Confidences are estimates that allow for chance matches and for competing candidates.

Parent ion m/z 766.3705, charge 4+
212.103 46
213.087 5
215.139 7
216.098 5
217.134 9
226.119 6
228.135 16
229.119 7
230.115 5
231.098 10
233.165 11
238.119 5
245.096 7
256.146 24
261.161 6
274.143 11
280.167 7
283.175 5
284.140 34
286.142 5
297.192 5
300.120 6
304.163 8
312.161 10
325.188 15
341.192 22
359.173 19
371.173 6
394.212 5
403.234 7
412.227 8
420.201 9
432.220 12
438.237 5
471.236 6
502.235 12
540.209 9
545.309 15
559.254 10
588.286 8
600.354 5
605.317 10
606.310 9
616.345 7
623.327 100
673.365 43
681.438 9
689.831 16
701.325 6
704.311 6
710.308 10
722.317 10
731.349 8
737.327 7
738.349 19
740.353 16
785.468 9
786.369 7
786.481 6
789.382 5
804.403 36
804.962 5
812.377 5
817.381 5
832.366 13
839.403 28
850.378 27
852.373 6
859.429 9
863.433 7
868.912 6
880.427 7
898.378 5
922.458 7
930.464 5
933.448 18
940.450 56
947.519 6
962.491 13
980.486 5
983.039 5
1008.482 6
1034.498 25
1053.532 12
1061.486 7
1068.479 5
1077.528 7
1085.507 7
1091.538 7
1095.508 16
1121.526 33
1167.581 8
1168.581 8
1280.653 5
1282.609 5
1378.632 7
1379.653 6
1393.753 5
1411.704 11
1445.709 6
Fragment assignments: 341.192 y3 +HGK; 412.227 y4 +A; 623.327 y6 +PN; 312.161 y6^2; 738.349 y7 +D; 839.403 y8 +T; 420.201 y8^2; 940.450 y9 +T; 1053.532 y10 +I; 1167.581 y11 +N; 1411.704 y13 +PF; 471.236 y13^3; 930.464 y27^3; 1445.709 y28^2 +T; 274.143 b3 +TAT; 701.325 b7; 606.310 y6-17; 817.381 b17-18^2; 216.098 int SGA; 359.173 int PFN; 371.173 int PWS; 1168.581 y11 13C
ID: TATPWSGAGLAVHTGEDPFNITTDPNAHGK (low); TATPWSGAGIAVHTGEDPFNITTDPNAHGK (low)
Precursor neutral mass: 3061.453 Da

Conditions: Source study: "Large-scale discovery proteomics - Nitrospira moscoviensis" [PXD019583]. Sample from Nitrospira moscoviensis. Recorded for this sample: strain: M-1; genome: NZ_CP011801.1; material: cells; medium: NOB mineral salts medium with nitrite; setting: membrane bioreactor, steady state; extract: membrane protein fraction (DDM solubilised). The peptides result from digestion with trypsin. Spectra were acquired on Q Exactive.